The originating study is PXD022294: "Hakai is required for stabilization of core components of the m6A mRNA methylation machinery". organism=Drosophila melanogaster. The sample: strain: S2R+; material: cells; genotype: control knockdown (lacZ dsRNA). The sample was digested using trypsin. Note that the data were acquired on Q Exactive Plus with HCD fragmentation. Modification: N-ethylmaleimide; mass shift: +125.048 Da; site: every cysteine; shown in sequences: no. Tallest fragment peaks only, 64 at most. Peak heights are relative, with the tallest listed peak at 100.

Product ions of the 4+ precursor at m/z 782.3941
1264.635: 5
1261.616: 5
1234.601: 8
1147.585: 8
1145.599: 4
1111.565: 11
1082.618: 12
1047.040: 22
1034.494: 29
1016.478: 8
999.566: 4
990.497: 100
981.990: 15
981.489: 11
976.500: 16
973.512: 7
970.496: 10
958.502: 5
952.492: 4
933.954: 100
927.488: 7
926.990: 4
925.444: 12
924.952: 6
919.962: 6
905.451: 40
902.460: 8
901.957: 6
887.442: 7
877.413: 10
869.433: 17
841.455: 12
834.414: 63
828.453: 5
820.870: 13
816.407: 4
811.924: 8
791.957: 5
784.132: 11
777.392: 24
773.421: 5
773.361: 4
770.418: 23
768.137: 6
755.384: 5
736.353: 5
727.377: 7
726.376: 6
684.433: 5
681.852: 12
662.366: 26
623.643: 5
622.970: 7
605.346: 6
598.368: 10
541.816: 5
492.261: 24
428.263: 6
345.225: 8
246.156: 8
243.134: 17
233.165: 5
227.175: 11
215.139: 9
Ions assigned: 215.139 [internal-IE-CO], 227.175 [b2], 243.134 [internal-IE], 246.156 [y2], 345.225 [y3], 428.263 [y4-CH4SO], 492.261 [y4], 598.368 [y6-CH4SO], 605.346 [y5], 622.970 [b16+++], 623.643 [y17+++], 662.366 [y6], 684.433 [b6], 755.384 [b13++], 770.418 [y8-CH4SO], 777.392 [y7], 811.924 [b14++], 816.407 [y8-H2O], 834.414 [y8], 841.455 [y9-CH4SO], 869.433 [b15++], 887.442 [y9-H2O], 905.451 [y9], 924.952 [b16-H2O++], 925.444 [b16-NH3++], 933.954 [b16++], 970.496 [y10-CH4SO], 981.489 [b17-H2O++], 981.990 [b17-NH3++], 990.497 [b17++], 1016.478 [y10-H2O], 1034.494 [y10], 1047.040 [b18++], 1111.565 [b19++], 1147.585 [y11], 1261.616 [b23++]
Peptide: IISKIENQQGM[Oxidation]HNLDEIIEAGDGIM[Oxidation]VAR (prob. 99%)
Precursor error: -0.4 ppm
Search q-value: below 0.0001
Protein match: Pyruvate kinase (Pyk, O62619)
Residues: 270-297